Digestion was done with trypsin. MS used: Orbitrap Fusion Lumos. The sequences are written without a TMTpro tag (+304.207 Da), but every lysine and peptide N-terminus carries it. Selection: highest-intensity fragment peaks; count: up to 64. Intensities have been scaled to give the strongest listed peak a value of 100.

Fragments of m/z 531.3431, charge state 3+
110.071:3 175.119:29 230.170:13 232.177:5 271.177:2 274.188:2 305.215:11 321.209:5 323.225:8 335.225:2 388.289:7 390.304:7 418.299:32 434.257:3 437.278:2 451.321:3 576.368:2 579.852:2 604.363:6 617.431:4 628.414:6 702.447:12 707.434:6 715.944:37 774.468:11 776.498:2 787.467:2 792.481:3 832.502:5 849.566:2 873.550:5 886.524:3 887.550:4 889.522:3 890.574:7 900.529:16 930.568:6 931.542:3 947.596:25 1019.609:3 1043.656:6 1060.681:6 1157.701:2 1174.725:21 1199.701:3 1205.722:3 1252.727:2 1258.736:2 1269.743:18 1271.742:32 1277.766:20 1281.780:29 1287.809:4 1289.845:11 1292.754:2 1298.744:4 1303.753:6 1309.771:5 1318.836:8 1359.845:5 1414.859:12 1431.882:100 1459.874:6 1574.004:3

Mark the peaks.
  175.119 y1
  274.188 y2
  305.215 tag ion
  390.304 a1
  418.299 b1
  437.278 y5-NH3++
  617.431 a3
  702.447 b4
  776.498 y4-NH3
  873.550 y5-NH3
  886.524 b6
  890.574 y5
  930.568 y6-NH3
  947.596 y6
  1043.656 y7-NH3
  1060.681 y7
  1157.701 y8-NH3
  1174.725 y8
  1318.836 b7

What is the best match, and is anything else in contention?
1) LNIGPSKVR (0.99)